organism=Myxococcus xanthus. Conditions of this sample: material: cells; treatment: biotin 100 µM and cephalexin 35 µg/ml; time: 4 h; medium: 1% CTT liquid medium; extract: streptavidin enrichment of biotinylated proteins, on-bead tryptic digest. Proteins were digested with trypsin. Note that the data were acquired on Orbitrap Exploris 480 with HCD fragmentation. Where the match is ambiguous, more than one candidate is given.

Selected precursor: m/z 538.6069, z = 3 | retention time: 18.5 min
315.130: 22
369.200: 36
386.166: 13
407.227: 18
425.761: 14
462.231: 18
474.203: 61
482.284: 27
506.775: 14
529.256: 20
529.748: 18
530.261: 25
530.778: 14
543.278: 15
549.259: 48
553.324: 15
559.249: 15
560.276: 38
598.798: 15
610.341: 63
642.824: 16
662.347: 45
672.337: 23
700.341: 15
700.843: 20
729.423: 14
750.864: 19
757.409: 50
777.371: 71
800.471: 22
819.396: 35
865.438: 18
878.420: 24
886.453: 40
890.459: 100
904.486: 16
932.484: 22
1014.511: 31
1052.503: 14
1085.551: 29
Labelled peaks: y(3) +GHR 369.200, y(4) +L 482.284, y(5) +A 553.324, y(6) +G 610.341, y(7) +F 757.409, y(8) +E 886.453, y(9) +Q 1014.511, y(10) +A 1085.551, y(10)^2 543.278, y(12)^2 +AQ 642.824, y(13)^2 +D 700.341, y(14)^2 +T 750.864, b(5) 529.256, y(11)-17^2 598.798, int(DAQ) 315.130, int(DAQA) 386.166, y(13)^2 M+1 700.843
Interpretation: LTDAQAQEFGALGHR - 0.99
Molecular formula: C69H108N22O23
Theoretical neutral mass: 1612.7958 Da
Precursor error: +1.9 ppm
Intensity explained: 39%
Bonds covered: 11 of 14
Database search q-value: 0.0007
Protein: Enoyl-CoA hydratase (BHS09_18735, A0A4Y6DNI2)
Location: 72-86
Species: Myxococcus xanthus
Termini: one end was not made by the enzyme
Stretches of unproven order: A4-Q5, G13-R15